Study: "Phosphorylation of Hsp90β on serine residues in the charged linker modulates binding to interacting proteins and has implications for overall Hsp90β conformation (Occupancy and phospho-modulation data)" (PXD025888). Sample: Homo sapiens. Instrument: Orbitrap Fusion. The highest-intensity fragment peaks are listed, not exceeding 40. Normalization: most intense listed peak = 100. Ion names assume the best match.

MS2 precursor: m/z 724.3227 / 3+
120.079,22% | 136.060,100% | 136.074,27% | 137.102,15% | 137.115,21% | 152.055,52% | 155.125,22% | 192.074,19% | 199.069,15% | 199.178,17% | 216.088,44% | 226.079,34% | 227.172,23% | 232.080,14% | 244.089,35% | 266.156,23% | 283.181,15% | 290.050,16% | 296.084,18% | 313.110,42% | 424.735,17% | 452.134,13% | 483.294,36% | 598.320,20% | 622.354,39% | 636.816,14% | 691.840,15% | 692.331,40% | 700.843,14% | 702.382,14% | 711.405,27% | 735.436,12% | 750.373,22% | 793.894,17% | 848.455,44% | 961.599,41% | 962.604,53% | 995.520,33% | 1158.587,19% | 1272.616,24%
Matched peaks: y1 +K(+8) (155.125), y2 +Q (283.181), y4 +SL (483.294), y5 +D (598.320), y6 +L (711.405), y7 +H (848.455), y7^2+ (424.735), y8 +F (995.520), y9 +Y (1158.587), y10 +N (1272.616), y10^2+ (636.816), y11^2+ +Q (700.843), y12^2+ +V (750.373), y13^2+ +S (793.894), b2 +NE (244.089), y1-H2O (137.115), y2-NH3 (266.156), y11-H2O^2+ (691.840), y11-NH3^2+ (692.331), b2-H2O (226.079), b3-H3PO4 (313.110), immonium F (120.079), immonium Y (136.074)
Leading candidate: NES(ph)SSSVQNYFHLDSLQK(+8) - 0.70; else NESS(ph)SSVQNYFHLDSLQK(+8) - 0.15; else NESSS(ph)SVQNYFHLDSLQK(+8) - 0.10
From protein: Trafficking kinesin-binding protein 1 (TRAK1, Q9UPV9) | Protein positions: 198-215 | Precursor neutral mass: 2169.946 Da